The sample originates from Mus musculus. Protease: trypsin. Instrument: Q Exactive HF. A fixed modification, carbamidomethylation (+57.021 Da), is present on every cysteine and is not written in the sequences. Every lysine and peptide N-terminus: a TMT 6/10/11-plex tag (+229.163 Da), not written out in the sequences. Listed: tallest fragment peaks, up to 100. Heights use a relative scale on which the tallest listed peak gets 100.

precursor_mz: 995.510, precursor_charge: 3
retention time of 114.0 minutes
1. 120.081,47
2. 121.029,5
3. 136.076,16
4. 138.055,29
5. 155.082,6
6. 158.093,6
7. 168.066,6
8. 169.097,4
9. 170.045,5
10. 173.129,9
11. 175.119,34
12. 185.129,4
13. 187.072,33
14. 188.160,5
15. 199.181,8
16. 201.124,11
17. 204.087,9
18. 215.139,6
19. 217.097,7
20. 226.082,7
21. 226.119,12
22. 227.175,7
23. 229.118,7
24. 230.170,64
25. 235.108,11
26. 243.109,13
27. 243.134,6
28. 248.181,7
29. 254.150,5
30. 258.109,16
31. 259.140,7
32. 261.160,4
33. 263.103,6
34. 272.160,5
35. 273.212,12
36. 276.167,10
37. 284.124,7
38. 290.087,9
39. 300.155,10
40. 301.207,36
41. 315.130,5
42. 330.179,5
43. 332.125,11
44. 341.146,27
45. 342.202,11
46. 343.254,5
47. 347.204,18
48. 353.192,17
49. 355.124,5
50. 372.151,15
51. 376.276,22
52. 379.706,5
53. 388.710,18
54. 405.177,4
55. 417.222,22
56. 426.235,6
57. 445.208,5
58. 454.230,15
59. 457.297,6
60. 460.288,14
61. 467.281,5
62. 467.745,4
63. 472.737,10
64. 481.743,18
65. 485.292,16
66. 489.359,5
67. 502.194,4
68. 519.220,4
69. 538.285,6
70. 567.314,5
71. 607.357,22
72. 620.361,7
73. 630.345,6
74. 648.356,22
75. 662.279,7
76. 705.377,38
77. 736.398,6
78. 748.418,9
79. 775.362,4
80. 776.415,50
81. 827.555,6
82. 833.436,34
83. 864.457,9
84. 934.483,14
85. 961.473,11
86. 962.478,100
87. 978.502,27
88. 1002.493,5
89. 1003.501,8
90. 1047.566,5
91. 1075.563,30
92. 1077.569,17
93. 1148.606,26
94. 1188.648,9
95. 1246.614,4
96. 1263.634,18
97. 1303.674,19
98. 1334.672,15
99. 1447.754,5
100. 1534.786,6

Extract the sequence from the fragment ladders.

The precursor's neutral mass is 2983.508 Da, given m/z 995.510 and charge 3+.

Beginning at water plus a proton (19.018), read the y ions from the C-terminus:
y1 175.119: +156.101 = R
y2 276.167: +101.048 = T
y3 347.204: +71.037 = A
y4 460.288: +113.084 = L/I
y5 607.357: +147.069 = F
y6 736.398: +129.041 = E
y7 864.457: +128.059 = Q
y8 978.502: +114.045 = N
y9 1077.569: +99.067 = V
y10 1148.606: +71.037 = A
y11 1263.634: +115.028 = D
y12 1334.672: +71.038 = A
y13 1447.754: +113.082 = L/I
y14 1534.786: +87.032 = S
From: last y ion; to: whole peptide (MH+); difference: 1449.73 = a stretch that the mass alone does not identify

b-ion ladder, read starting at the N-terminus, from a single proton (1.007):
b1 301.207: +300.200 = A with the terminal +229.16
b3 485.292: +184.085 = a gap that may be P + S (this step gives no order)
b4 648.356: +163.064 = Y
b5 705.377: +57.021 = G
b6 776.415: +71.038 = A
b7 833.436: +57.021 = G
b8 962.478: +129.042 = E
b9 1075.563: +113.085 = L/I
b10 1188.648: +113.085 = L/I
b11 1303.674: +115.026 = D

Joining the ladders at b 1303.674 and y 1534.786: 147.06 = F

Partial sequence: A<gap 184.085>YGAGELLDFSLADAVNQEFLATR. I and L are not distinguished.

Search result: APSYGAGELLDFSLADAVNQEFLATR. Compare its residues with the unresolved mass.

184.085 Da is PS, whose residues add up to 184.085.
Calculated mass 2983.513 Da; observed 2983.508 Da.

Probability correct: 99%
Peak identities:
175.119 → y1
276.167 → y2
347.204 → y3
460.288 → y4
607.357 → y5
736.398 → y6
864.457 → y7
978.502 → y8
1077.569 → y9
1148.606 → y10
1263.634 → y11
1334.672 → y12
1447.754 → y13
1534.786 → y14
301.207 → b1
485.292 → b3
648.356 → b4
705.377 → b5
776.415 → b6
833.436 → b7
962.478 → b8
1075.563 → b9
1188.648 → b10
1303.674 → b11
158.093 → y1-NH3
259.140 → y2-NH3
330.179 → y3-NH3
961.473 → y8-NH3
1246.614 → y11-NH3
467.281 → b3-H2O
630.345 → b4-H2O
273.212 → a1
457.297 → a3
620.361 → a4
748.418 → a6
934.483 → a8
1047.566 → a9
173.129 → internal-SL-CO
185.129 → internal-LA
187.072 → internal-GE
199.181 → internal-LL-CO
201.124 → internal-SL
215.139 → internal-EL-CO
217.097 → internal-FS-H2O
227.175 → internal-LL
229.118 → internal-LD
235.108 → internal-FS
243.109 → internal-NQ
243.134 → internal-EL
254.150 → internal-SLA-H2O
258.109 → internal-QE
261.160 → internal-FL
263.103 → internal-DF
272.160 → internal-SLA
300.155 → internal-GEL
315.130 → internal-GAGE
342.202 → internal-LLD
372.151 → internal-NQE
405.177 → internal-QEF
519.220 → internal-NQEF
120.081 → immonium F
136.076 → immonium Y
230.170 → whole tag